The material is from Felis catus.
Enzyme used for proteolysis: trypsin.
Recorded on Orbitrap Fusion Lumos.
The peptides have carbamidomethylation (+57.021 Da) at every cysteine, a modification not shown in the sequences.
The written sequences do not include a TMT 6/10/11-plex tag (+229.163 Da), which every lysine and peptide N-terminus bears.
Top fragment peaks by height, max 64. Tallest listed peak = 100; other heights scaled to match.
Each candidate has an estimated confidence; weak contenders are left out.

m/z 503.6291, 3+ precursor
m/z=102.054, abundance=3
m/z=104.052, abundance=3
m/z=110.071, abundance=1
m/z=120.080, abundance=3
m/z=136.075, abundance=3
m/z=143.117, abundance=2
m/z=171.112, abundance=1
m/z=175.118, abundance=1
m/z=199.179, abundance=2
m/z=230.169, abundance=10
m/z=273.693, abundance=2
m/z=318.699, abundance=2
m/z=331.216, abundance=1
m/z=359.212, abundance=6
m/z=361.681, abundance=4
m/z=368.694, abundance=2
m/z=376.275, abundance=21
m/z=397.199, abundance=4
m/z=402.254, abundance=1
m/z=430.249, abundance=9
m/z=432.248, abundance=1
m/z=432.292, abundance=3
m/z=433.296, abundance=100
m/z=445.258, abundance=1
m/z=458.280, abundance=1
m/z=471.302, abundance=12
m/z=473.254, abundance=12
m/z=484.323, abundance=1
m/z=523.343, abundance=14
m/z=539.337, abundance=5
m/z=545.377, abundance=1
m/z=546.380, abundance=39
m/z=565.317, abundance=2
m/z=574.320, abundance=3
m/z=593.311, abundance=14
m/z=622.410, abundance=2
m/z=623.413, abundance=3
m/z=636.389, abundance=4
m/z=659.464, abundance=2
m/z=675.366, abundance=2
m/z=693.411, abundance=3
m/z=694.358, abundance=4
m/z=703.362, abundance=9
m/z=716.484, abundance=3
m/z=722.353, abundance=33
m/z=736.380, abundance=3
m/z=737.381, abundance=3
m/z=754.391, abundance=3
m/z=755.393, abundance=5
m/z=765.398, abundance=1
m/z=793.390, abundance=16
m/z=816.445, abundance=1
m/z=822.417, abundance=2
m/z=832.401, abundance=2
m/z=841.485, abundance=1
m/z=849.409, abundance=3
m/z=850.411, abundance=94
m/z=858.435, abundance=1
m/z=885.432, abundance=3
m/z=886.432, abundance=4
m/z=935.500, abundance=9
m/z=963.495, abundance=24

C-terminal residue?
It is lysine (K).

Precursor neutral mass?
1507.865 Da; that is (m/z − 1.00728) times 3.

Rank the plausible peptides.
EAYEAGLIGK [99%]

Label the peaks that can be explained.
102.054 Imm-E; 136.075 Imm-Y; 143.117 internal GL-CO; 171.112 internal GL; 230.169 intact tag; 273.693 y3++; 331.216 a1+; 359.212 b1+; 376.275 y1+; 402.254 a2+; 430.249 b2+; 433.296 y2+; 546.380 y3+; 565.317 a3+; 593.311 b3+; 659.464 y4+; 694.358 a4+; 716.484 y5+; 722.353 b4+; 765.398 a5+; 793.390 b5+; 822.417 a6+; 832.401 b6-H2O+; 850.411 b6+; 935.500 a7+; 963.495 b7+

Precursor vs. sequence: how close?
The theoretical value, m/z 503.6290, yields a relative error of +0.2 ppm.

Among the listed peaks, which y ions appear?
y1, y2, y3, y4 and y5.